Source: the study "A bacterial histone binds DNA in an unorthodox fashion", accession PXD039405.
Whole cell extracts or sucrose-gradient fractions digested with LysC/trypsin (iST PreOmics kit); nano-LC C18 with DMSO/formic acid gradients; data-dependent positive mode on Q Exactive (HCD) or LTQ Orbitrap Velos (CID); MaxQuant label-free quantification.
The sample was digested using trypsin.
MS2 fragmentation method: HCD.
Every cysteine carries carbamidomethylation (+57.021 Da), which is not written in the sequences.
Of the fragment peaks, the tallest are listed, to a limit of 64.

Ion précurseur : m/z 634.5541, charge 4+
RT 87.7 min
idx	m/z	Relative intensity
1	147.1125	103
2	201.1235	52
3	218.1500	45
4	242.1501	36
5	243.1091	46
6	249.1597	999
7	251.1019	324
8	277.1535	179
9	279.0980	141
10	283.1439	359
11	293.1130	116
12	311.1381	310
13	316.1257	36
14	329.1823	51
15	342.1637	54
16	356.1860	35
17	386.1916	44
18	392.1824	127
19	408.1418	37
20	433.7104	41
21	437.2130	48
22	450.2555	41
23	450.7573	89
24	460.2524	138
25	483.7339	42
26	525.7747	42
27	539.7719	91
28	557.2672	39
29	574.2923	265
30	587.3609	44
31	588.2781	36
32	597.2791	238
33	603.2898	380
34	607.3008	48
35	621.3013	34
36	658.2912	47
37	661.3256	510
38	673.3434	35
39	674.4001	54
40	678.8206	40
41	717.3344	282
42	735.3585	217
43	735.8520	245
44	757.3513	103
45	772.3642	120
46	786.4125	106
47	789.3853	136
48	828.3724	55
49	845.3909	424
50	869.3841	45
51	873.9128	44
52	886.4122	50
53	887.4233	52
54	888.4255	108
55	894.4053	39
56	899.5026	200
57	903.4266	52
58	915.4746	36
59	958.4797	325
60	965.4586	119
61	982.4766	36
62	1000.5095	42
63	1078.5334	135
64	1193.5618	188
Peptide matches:
1) YIDYELHVHALDYNQSNNQAK (confidence 0.99)
Mods: none; Elemental formula: C112H163N31O37; Calculated mass: 2534.1826 Da; Mass error: +1.8 ppm; Share of listed intensity explained: 40%; Bond coverage: 11 of 20; From protein: KAP NTPase domain-containing protein (Bd0194, Q6MR98); Order taken from the database: Y1-I2, Y4-A10, L11-D12, N18-Q19
Fragment ions:
* 147.11 = y1
* 201.12 = y2-NH3
* 218.15 = y2
* 249.16 = a2
* 277.15 = b2
* 316.13 = internal SNN
* 329.18 = y3-NH3
* 386.19 = y7-H2O^2
* 392.18 = b3
* 408.14 = internal DYE
* 437.21 = internal HALD
* 460.25 = y4
* 557.27 = y5-NH3
* 574.29 = y5
* 621.30 = b10^2
* 661.33 = y6
* 735.36 = b12^2
* 772.36 = y7-NH3
* 789.39 = y7
* 873.91 = b14^2
* 886.41 = y8-NH3
* 887.42 = y8-NH3 iso1
* 903.43 = y8
* 982.48 = y17-NH3^2